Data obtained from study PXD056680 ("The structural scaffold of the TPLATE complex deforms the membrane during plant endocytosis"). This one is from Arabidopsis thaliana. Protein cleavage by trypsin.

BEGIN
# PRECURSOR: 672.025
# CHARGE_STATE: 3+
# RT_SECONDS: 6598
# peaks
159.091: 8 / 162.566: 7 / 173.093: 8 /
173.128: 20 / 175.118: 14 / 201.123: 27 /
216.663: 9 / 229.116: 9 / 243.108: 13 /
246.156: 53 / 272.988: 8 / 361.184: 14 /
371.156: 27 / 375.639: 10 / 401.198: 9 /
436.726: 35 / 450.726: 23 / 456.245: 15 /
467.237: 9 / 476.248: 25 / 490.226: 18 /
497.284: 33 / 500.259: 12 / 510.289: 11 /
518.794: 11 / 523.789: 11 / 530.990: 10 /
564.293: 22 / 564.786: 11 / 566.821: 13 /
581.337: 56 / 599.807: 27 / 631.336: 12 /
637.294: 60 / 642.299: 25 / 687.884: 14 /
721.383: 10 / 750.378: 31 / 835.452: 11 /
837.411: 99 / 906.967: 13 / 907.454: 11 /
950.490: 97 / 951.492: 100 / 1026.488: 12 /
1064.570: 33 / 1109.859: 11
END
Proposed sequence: [Carbamidomethyl]-GQKPLPGTDIISLFEDAR
Est. probability: 70%
Also possible: nothing close
Ion assignments:
y1 175.118
y2 246.156
y3 361.184
y4 490.226
y5 637.294
y6 750.378
y7 837.411
y8 950.490
b2 243.108
b5 581.337
b9 951.492
b9^2+ 476.248
b10 1064.570
b9-H2O^2+ 467.237
b10-H2O^2+ 523.789
internal IS-CO 173.128
internal IS 201.123
internal DI 229.116
internal PGTD 371.156